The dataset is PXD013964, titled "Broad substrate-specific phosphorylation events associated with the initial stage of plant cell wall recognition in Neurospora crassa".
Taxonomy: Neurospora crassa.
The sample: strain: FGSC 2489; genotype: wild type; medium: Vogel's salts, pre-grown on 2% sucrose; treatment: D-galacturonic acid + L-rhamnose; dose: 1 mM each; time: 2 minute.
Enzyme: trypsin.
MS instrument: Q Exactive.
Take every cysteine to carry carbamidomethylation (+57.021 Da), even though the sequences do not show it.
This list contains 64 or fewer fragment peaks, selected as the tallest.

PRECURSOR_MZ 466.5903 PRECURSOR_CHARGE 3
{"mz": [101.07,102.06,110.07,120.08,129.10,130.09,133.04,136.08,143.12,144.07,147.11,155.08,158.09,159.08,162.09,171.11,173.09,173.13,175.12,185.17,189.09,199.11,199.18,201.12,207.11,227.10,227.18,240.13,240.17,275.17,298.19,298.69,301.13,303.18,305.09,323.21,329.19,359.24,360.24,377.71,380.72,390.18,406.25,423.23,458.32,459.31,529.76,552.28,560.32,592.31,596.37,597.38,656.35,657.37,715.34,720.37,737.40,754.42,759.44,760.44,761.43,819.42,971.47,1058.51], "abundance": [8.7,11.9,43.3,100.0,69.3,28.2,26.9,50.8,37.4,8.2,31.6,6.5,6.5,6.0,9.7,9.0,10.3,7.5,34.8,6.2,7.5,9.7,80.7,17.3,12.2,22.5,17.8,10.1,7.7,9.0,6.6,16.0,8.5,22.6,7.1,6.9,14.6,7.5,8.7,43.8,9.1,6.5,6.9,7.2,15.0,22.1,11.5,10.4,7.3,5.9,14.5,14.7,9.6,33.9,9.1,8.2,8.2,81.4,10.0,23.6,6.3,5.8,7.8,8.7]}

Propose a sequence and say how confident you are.
LILSGCPPKEQR
Match confidence: 0.99

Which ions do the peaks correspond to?
101.07: imm. Q, 102.06: imm. E, 133.04: imm. C(cam), 158.09: y1-NH3, 175.12: y1, 199.18: a2, 227.18: b2, 303.18: y2, 305.09: int SGC, 323.21: int PPK, 329.19: y5 2+, 377.71: y6 2+, 529.76: y9 2+, 560.32: y4, 657.37: y5, 737.40: y6-NH3, 754.42: y6, 971.47: y8, 1058.51: y9

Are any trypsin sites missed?
1, on the C-terminal side of K9.

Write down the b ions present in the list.
b2.

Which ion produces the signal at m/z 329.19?
That's y5 2+ at m/z 329.19, in other words the last 5 residues (PKEQR), charge 2+.

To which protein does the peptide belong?
ATP-dependent RNA helicase dbp-3 (dbp-3, Q7S5R1), residues 356 to 367.